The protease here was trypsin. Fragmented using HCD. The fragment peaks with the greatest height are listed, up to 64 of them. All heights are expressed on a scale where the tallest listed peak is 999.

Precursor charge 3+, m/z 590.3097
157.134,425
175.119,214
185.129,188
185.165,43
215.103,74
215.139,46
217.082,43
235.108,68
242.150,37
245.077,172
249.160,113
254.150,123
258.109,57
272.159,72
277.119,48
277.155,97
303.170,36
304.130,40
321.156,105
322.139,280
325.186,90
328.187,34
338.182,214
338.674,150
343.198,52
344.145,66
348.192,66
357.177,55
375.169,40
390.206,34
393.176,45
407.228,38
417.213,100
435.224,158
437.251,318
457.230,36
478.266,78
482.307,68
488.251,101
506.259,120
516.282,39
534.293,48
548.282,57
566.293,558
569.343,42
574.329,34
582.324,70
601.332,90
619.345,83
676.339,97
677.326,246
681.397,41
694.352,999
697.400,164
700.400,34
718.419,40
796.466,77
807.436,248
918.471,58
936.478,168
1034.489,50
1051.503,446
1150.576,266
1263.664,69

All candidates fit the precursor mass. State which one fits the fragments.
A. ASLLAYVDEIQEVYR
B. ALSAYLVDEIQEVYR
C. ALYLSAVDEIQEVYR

Select B (ALSAYLVDEIQEVYR).

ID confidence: almost certain
Identified fragments:
* 694.352 = y5
* 566.293 = y4
* 1051.503 = y8
* 157.134 = a2
* 437.251 = y3
* 322.139 = internal SAY
* 1150.576 = y9
* 807.436 = y6
* 677.326 = y5-17
* 338.182 = y2
* 175.119 = y1
* 185.129 = b2
* 245.077 = internal DE
* 936.478 = y7
* 435.224 = internal LSAY
* 338.674 = y5-18^2+
* 254.150 = b3-18
* 506.259 = b5
* 249.160 = internal YL-28
* 321.156 = y2-17
* 488.251 = b5-18
* 676.339 = y5-18
* 277.155 = internal YL
* 325.186 = b4-18
* 601.332 = b6-18
* 619.345 = b6
* 478.266 = a5
* 215.103 = internal VD
* 272.159 = b3
* 1263.664 = y10
* 235.108 = internal AY
* 344.145 = internal VDE
* 348.192 = internal AYL
* 918.471 = y7-18
* 548.282 = y4-18
* 258.109 = internal QE
* 357.177 = internal QEV
* 343.198 = b4
* 217.082 = internal DE-28
* 718.419 = b7
* 304.130 = internal SAY-18
* 242.150 = internal IQ
* 457.230 = internal LVDE
* 328.187 = internal LVD
* 700.400 = b7-18